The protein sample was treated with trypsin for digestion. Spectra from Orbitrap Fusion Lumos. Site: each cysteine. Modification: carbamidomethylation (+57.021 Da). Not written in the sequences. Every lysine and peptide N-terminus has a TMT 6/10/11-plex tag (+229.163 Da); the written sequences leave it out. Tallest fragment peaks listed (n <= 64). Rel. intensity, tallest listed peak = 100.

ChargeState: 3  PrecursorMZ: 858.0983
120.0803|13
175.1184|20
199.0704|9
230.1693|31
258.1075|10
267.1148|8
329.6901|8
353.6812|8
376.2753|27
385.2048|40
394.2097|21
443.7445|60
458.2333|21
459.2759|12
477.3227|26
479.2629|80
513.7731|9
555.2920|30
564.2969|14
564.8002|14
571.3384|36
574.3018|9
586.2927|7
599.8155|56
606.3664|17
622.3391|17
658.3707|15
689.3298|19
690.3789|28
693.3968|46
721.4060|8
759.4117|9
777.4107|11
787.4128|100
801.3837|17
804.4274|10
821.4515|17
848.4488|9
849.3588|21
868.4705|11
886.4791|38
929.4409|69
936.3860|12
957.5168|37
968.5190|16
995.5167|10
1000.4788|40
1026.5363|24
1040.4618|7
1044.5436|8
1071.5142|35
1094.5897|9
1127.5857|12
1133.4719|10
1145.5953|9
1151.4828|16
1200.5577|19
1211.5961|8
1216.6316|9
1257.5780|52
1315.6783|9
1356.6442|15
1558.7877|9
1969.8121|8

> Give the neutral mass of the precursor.
That works out to 2571.273 Da: (m/z − 1.00728) × 3.

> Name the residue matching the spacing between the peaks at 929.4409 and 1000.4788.
Difference 71.0379, in line with alanine (A) (residue mass 71.0371).

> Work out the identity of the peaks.
175.1184: y1
230.1693: tag ion
258.1075: int GEA
458.2333: y4
571.3384: b4
586.2927: y5
658.3707: b5
787.4128: b6
801.3837: y7
868.4705: b7-H2O
886.4791: b7
929.4409: y9
957.5168: b8
1000.4788: y10
1026.5363: b9-H2O
1044.5436: b9
1071.5142: y11
1127.5857: b10-H2O
1145.5953: b10
1200.5577: y12
1216.6316: b11
1257.5780: y13
1356.6442: y14

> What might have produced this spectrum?
GGQVSEVASTAVGEAAAGSQQGPER (confidence 99%)